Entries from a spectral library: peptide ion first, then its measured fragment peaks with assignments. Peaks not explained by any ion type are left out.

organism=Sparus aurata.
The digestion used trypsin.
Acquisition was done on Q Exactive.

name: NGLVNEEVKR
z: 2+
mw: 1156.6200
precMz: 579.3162
mzs: [84.045, 84.081, 86.097, 87.056, 102.055, 112.087, 143.118, 144.077, 171.113, 172.072, 175.119, 226.082, 244.093, 257.161, 267.144, 268.129, 285.156, 303.214, 387.708, 402.281, 437.243, 522.296, 531.323, 660.366, 757.381, 774.410, 856.453, 873.479]
intensities: [146, 302, 999, 218, 76, 55, 110, 173, 69, 601, 471, 133, 64, 207, 122, 174, 729, 68, 107, 87, 92, 82, 134, 197, 118, 853, 91, 497]
ann: ["immonium E-H2O", "immonium K-NH3", "immonium L/I", "a(1)", "immonium E", "immonium R-NH3", "GL-CO internal", "a(2)", "GL internal", "b(2)", "y(1)", "NE-H2O internal", "NE internal", "a(3)", "b(3)-H2O", "b(3)-NH3", "b(3)", "y(2)", "y(6)++", "y(3)", "y(7)++", "y(9)++", "y(4)", "y(5)", "y(6)-NH3", "y(6)", "y(7)-NH3", "y(7)"]
How sure: confident

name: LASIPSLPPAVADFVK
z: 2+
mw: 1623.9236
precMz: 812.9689
mzs: [120.081, 147.113, 157.134, 173.129, 185.092, 185.128, 201.125, 254.149, 272.160, 367.233, 551.282, 579.314, 846.471, 943.524, 1056.614, 1240.689]
intensities: [288, 91, 199, 254, 129, 327, 76, 676, 497, 134, 100, 95, 131, 999, 116, 483]
ann: ["immonium F", "y(1)", "a(2)", "SI-CO internal", "PS internal", "b(2)", "SI internal", "b(3)-H2O", "b(3)", "b(4)-H2O", "PPAVAD internal", "y(5)", "y(8)", "y(9)", "y(10)", "y(12)"]
How sure: confident